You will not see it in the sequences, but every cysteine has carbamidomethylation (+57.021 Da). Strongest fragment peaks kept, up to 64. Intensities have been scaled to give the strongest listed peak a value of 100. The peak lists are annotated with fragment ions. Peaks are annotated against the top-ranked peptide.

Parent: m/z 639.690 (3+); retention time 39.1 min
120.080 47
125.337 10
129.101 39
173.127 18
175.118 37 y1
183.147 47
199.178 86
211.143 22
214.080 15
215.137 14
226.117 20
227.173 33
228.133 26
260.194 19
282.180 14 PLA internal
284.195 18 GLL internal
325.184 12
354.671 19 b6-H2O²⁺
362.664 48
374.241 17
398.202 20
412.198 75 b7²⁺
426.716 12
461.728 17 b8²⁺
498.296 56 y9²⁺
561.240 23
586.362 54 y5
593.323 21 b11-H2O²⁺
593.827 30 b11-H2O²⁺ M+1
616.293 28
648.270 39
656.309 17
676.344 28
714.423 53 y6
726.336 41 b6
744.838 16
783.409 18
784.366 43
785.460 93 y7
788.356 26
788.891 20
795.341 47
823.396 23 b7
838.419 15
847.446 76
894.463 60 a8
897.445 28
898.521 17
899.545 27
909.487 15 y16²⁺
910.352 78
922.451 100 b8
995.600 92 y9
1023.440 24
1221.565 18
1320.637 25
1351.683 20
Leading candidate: VPERDEPVPLAQGLLQR
Confidence in the match: 99%
Modified residues: none

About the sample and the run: The peptides come from proteins digested with trypsin. The spectra come from Orbitrap Exploris 480, and fragmentation was by HCD.